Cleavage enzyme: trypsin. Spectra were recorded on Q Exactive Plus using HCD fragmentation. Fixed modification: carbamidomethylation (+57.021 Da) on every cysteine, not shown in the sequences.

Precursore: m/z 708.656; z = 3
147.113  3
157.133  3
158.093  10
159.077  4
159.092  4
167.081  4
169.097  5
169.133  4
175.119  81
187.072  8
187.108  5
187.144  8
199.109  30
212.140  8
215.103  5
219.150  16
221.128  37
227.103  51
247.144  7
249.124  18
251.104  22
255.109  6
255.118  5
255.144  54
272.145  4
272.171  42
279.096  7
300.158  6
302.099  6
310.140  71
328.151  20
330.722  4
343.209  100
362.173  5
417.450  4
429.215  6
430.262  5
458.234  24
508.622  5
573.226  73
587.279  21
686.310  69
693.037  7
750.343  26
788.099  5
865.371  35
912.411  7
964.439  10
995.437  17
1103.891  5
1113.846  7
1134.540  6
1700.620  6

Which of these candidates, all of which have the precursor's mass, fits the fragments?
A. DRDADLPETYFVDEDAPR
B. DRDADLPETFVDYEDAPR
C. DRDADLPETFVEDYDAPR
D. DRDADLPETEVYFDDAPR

Result: B, DRDADLPETFVDYEDAPR. Totals of matched b and y ions: 8 for A, 11 for B, 9 for C and 7 for D.

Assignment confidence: 99%
Fragment annotation: 158.09 is y1-NH3 | 159.08 is int(DA-CO) | 169.10 is int(AP) | 175.12 is y1 | 187.07 is int(DA) | 187.11 is int(VD-CO) | 199.11 is int(PE-CO) | 215.10 is int(VD) | 219.15 is int(FV-CO) | 221.13 is int(TF-CO) | 227.10 is int(PE) | 247.14 is int(FV) | 249.12 is int(TF) | 251.10 is int(DY-CO) | 255.11 is b2-NH3 | 255.14 is y2-NH3 | 272.17 is y2 | 279.10 is int(DY) | 302.10 is int(DAD) | 310.14 is int(PET-H2O) | 328.15 is int(PET) | 343.21 is y3 | 362.17 is int(FVD) | 458.23 is y4 | 573.23 is b5 | 587.28 is y5 | 686.31 is b6 | 750.34 is y6 | 865.37 is y7 | 912.41 is b8 | 964.44 is y8 | 995.44 is b9-H2O